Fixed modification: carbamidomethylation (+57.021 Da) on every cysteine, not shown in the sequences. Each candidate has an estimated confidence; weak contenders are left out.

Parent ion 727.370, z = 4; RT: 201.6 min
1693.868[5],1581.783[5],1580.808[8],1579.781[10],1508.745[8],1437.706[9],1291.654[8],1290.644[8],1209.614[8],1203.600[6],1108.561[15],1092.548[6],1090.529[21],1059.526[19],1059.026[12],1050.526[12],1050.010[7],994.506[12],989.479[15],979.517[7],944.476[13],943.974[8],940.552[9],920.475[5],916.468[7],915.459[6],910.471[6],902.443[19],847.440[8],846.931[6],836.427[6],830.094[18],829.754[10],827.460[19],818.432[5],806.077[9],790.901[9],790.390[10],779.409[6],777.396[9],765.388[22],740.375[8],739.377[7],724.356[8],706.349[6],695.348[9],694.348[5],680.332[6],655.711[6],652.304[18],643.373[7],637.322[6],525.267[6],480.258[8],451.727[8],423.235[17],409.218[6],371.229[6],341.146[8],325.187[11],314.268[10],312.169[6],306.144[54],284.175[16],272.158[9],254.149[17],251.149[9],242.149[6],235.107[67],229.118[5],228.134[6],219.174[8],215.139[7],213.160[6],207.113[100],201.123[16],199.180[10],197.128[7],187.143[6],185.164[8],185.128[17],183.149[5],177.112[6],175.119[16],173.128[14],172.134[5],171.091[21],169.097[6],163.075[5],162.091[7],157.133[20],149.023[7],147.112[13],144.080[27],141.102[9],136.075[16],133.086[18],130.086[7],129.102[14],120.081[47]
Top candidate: SFAIASLVETGHLAAFSLTSHLNDTFR at M+1 (probable)
Modified residues: none | Calculated monoisotopic mass: 2904.4770 Da | Share of listed intensity explained: 64% | Bonds covered: 22 of 26 | Protein's organism: Homo sapiens | Observed mass: 2905.451 Da (M+1 peak) | Residues whose order the peaks leave open: S1-F2, S6-L7, N23-D24, T25-F26
Peak annotations:
207.113,a2
235.107,b2
306.144,b3
120.081,imm. F
765.388,y6
1090.529,y9
157.133,AI-CO internal
1059.526,y19^2 isotope
902.443,y7
830.094,y23^3 isotope
652.304,y5
423.235,y3
185.128,AI internal
254.149,IAS-H2O internal
201.123,SL internal
175.119,y1
1108.561,y20^2
989.479,y8
173.128,SL-CO internal
944.476,y17^2 isotope
994.506,y18^2
1059.026,y19^2
829.754,y23^3
790.390,y14^2
1579.781,y14
251.149,HL internal
1437.706,y12
272.158,IAS internal
806.077,y22^3
943.974,y17^2
847.440,y15^2 isotope
1508.745,y13
1291.654,y24-H2O^2
185.164,LV-CO internal
1290.644,y11
451.727,y7^2
215.139,LT internal
1050.010,y19-H2O^2
197.128,LT-H2O internal
739.377,y20^3
846.931,y15^2
187.143,LT-CO internal
213.160,LV internal
1203.600,y10
706.349,y19^3
915.459,y16^2
371.229,ASLV internal
228.134,LN internal
409.218,TGHL internal
229.118,VE internal

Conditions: This sample is of Homo sapiens origin. Experimental condition: run type: fraction series; strain: HEK293; material: cells; dose: 250 µg peptide; fraction: 06. Protease used: trypsin. MS/MS fragmentation: HCD.